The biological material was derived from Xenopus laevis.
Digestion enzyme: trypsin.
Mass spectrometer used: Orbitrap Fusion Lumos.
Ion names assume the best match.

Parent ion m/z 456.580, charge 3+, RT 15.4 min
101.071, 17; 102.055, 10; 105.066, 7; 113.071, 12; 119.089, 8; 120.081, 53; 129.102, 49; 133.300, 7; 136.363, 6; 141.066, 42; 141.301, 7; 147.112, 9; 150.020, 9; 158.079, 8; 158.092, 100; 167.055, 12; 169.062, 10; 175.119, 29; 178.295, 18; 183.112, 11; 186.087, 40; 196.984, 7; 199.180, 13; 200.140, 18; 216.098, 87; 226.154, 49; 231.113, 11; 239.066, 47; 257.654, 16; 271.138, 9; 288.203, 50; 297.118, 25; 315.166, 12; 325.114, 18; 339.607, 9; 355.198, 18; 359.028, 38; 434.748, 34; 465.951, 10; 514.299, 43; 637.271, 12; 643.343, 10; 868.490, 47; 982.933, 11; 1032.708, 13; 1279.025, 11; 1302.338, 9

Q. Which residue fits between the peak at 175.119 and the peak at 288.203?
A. The gap equals 113.084 and corresponds to leucine or isoleucine (L/I), which has a residue mass of 113.084.

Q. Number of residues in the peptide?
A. It has 12 residues.

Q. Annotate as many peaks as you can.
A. 101.07 (imm Q), 102.06 (imm E), 158.09 (a2), 169.06 (b2-NH3), 175.12 (y1), 186.09 (b2), 257.65 (y4²⁺), 288.20 (y2), 315.17 (internal SQV), 355.20 (internal PKE), 434.75 (y7²⁺), 514.30 (y4), 643.34 (y5), 868.49 (y7)

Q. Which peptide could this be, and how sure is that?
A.
#1 NASQVPKEPELR 99%

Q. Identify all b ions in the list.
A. b2.

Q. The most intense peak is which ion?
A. Assignment for m/z 158.092: a2, i.e. the first 2 residues (NA), charge 1+, minus CO.

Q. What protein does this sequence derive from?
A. FACT complex subunit SPT16 (supt16h, Q9W603), residues 516 to 527.

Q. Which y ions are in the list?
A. y1, y2, y4, y5 and y7.